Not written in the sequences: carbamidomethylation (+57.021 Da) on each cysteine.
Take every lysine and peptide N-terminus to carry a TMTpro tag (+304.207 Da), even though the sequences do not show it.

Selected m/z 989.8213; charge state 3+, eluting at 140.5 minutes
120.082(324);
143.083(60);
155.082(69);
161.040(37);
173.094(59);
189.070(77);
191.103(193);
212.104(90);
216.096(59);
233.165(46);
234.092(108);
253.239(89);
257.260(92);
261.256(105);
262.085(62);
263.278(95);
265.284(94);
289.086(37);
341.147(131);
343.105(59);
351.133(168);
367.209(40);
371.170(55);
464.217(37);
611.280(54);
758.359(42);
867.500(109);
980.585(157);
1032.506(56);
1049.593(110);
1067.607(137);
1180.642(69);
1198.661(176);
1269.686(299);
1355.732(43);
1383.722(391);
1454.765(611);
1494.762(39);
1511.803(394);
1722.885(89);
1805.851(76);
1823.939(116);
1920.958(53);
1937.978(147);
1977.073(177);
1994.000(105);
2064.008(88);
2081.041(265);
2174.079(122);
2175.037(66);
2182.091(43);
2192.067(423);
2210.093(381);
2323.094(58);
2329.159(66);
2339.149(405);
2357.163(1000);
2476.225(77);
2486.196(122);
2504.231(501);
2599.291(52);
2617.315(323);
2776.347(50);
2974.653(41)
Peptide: HTGPGILSMANAGPNTNGSQFFICTA
Est. probability: 99%
Alternative assignments: none close
Chemical formula: C122[13C]7H200N34[15N]2O40S2
Monoisotopic mass: 2966.4340 Da
Precursor mass error: +2.7 ppm
Share of listed intensity explained: 79%
Bond coverage: 16 of 25
Residues the ladder does not order: H1-I6, P14-N15, G18-Q20, T25-A26
Annotation: b21+ (2357.163); b12+ (1454.765); b22+ (2504.231); b20-H2O+ (2192.067); b21-H2O+ (2339.149); b13+ (1511.803); b11+ (1383.722); b20+ (2210.093); immonium F (120.082); b23+ (2617.315); b10+ (1269.686); y2+ (191.103); b9+ (1198.661); y3+ (351.133); b7+ (980.585); b17+ (1937.978); b8+ (1067.607); b22-H2O+ (2486.196); b16+ (1823.939); b8-H2O+ (1049.593); b6+ (867.500); CT-CO internal (234.092); PN internal (212.104); b15+ (1722.885); b19-H2O+ (2064.008); a22+ (2476.225); GP internal (155.082); b9-H2O+ (1180.642); a21+ (2329.159); CT internal (262.085); y2-H2O+ (173.094); NT internal (216.096); b19-H2O++ (1032.506); y5+ (611.280); b17-NH3+ (1920.958); b23-H2O+ (2599.291); a20+ (2182.091); y6+ (758.359); b13-NH3+ (1494.762); y4+ (464.217)

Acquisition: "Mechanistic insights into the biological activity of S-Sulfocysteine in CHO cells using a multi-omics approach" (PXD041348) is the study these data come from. Material from Cricetulus griseus was analysed. Sample conditions: run type: fraction series; strain: CHO-K1 GS; material: cells; extract: tryptic peptides, high pH reversed-phase fraction; fraction: fraction 4. The enzyme used for digestion was trypsin. Measurements were performed with timsTOF Pro as the instrument.